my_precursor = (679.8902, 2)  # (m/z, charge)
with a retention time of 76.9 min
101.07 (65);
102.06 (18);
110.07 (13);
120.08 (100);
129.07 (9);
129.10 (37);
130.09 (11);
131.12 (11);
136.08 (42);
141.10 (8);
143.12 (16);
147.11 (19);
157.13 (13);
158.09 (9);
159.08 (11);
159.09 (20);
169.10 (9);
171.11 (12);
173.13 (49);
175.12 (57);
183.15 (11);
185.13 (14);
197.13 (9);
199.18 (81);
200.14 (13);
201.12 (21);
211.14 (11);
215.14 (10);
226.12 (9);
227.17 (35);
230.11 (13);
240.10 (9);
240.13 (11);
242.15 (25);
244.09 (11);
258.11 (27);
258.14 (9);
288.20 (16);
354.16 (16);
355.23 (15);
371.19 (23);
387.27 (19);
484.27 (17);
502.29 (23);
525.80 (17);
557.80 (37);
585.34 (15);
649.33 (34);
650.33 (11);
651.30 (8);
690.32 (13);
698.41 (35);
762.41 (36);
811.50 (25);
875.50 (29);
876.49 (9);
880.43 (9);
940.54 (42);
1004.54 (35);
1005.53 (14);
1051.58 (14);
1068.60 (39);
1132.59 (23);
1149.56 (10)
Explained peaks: 175.12 y1 | 288.20 y2 | 387.27 y3 | 502.29 y4 | 649.33 y5 | 762.41 y6 | 875.50 y7 | 1004.54 y8 | 1132.59 y9 | 227.17 b2 | 355.23 b3 | 484.27 b4 | 158.09 y1-17 | 698.41 y6-64 | 811.50 y7-64 | 940.54 y8-64 | 1068.60 y9-64 | 557.80 y9-18^2+ | 199.18 a2 | 371.19 internal LQE | 101.07 Imm-Q | 102.06 Imm-E
Potential peptides: {"ILQELLM(ox)DVLR": "99%"}
Molecular formula: C60H107N15O18S | Calculated monoisotopic mass: 1357.7639 Da | Error: +1.4 ppm | Matched intensity: 50% | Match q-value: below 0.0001 | Protein: Coatomer subunit beta (COPbeta, B7FZV8) | Protein positions: 338-348 | Species: Phaeodactylum tricornutum | Precursor neutral mass: 1357.766 Da | Order not shown by the fragments: none

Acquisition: In terms of species, the sample is from Phaeodactylum tricornutum. Recorded for this sample: material: cells. The protein sample was treated with trypsin for digestion. These spectra were measured on Q Exactive Plus.